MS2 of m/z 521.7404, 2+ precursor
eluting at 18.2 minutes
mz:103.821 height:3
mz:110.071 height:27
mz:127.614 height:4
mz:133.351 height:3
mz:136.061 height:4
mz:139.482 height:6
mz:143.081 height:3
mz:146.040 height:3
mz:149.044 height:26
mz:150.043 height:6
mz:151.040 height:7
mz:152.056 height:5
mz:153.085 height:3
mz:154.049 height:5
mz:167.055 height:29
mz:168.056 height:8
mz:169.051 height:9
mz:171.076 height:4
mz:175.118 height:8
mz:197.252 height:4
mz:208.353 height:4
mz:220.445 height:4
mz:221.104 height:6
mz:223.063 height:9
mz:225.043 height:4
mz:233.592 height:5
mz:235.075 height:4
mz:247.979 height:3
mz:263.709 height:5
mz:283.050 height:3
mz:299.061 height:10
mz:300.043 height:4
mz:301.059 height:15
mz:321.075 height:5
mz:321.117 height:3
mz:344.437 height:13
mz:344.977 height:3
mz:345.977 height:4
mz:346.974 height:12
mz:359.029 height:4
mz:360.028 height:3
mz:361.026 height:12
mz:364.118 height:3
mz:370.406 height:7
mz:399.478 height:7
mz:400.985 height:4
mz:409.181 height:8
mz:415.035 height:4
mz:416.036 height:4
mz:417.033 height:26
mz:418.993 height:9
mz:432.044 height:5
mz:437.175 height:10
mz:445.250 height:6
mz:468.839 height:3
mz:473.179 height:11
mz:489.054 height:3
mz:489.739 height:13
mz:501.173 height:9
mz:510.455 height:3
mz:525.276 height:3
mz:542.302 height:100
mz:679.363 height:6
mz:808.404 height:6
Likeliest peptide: SM(+15.99)EHPGAAAR (99%)
Mods: oxidation on M2 | Molecular formula: C41H67N15O15S | Calculated monoisotopic mass: 1041.4662 Da | Share of listed intensity explained: 38% | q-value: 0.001 | Source protein: Large ribosomal subunit protein uL10 (rplJ, P0A7J5) | Location: 85-94 | Peptide ends: one end was not made by the enzyme | Residues whose order the peaks leave open: S1-M2, G6-A9
Fragment matches:
542.302: y6
110.071: imm(H)
489.739: precursor-CH4SO++
473.179: a4
437.175: b4-CH4SO
501.173: b4
175.118: y1
808.404: y8
445.250: y5
679.363: y7
235.075: b2
171.076: b2-CH4SO
364.118: b3
525.276: y6-NH3

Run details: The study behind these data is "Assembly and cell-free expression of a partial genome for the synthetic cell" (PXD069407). Recorded for this sample: material: cell-free expression reaction (PURE system); time: 16 h at 37 °C; extract: tryptic digest. Digestion of the proteins employed trypsin. The measurements were made on Q Exactive.